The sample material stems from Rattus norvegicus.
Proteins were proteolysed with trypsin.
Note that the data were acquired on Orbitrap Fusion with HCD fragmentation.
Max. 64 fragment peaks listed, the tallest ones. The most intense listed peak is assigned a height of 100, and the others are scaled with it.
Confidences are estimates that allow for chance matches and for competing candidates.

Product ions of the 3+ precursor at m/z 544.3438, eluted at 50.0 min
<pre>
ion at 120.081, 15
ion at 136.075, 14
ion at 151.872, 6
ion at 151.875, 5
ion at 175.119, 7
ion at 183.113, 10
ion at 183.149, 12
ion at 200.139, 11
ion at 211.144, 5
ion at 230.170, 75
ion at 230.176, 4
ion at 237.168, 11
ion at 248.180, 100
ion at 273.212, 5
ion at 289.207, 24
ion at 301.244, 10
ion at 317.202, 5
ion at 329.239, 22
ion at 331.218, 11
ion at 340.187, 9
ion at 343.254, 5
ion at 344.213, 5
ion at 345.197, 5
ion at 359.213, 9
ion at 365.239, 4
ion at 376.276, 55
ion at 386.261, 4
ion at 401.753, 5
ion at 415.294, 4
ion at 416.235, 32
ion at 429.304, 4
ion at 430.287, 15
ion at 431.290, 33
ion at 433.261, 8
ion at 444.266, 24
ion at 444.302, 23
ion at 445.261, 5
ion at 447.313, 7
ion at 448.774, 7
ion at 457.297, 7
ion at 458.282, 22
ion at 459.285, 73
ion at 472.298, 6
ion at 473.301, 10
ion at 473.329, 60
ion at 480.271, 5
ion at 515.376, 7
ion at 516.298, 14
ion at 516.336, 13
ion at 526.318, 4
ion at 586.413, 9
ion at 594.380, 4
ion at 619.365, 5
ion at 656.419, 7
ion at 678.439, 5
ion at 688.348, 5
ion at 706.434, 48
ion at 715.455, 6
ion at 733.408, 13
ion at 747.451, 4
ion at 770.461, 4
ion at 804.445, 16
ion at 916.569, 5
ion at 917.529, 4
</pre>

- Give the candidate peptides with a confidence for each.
  [+229.1629]-TLVYPLELPK[+229.1629] - very high

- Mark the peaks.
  {"136.075": "imm(Y)", "230.170": "cleaved tag", "237.168": "y2^2", "331.218": "b1", "340.187": "internal-PLE", "376.276": "y1", "444.302": "b2", "473.329": "y2", "515.376": "a3", "586.413": "y3", "678.439": "a4", "706.434": "b4", "715.455": "y4", "916.569": "b6"}